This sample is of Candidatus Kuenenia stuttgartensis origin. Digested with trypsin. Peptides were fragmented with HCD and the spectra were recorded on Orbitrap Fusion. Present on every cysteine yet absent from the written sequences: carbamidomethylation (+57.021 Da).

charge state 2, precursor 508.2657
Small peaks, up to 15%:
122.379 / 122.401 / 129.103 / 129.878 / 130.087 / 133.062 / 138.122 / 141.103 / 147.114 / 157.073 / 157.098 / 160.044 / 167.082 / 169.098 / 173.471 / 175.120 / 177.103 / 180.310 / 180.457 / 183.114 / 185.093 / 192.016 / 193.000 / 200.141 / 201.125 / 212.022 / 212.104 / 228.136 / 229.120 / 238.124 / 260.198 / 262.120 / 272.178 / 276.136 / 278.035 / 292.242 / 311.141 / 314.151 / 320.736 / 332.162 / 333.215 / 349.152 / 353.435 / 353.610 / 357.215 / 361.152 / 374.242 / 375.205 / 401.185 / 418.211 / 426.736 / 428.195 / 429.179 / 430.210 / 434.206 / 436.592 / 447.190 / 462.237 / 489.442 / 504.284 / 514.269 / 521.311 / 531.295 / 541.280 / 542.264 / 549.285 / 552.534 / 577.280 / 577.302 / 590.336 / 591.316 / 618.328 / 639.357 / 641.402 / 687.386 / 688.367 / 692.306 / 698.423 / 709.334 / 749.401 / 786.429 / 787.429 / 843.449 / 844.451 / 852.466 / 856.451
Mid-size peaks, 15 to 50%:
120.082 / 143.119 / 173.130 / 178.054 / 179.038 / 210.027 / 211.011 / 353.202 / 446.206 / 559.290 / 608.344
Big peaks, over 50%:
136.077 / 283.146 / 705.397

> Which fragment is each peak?
- 147.114: y1
- 260.198: y2
- 374.242: y3
- 521.311: y4
- 608.344: y5
- 705.397: y6
- 353.202: y6^2
- 852.466: y7
- 426.736: y7^2
- 311.141: b2
- 129.103: y1-H2O
- 130.087: y1-NH3
- 357.215: y3-NH3
- 504.284: y4-NH3
- 590.336: y5-H2O
- 591.316: y5-NH3
- 687.386: y6-H2O
- 688.367: y6-NH3
- 283.146: a2
- 157.098: int PS-CO
- 167.082: int PS-H2O
- 185.093: int PS
- 200.141: int NI-CO
- 228.136: int NI
- 262.120: int FN
- 314.151: int FPS-H2O
- 332.162: int FPS
- 349.152: int SFN
- 375.205: int FNI
- 446.206: int PSFN
- 462.237: int SFNI
- 559.290: int PSFNI
- 120.082: imm(F)
- 136.077: imm(Y)

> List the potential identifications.
- YFPSFNIK (secure)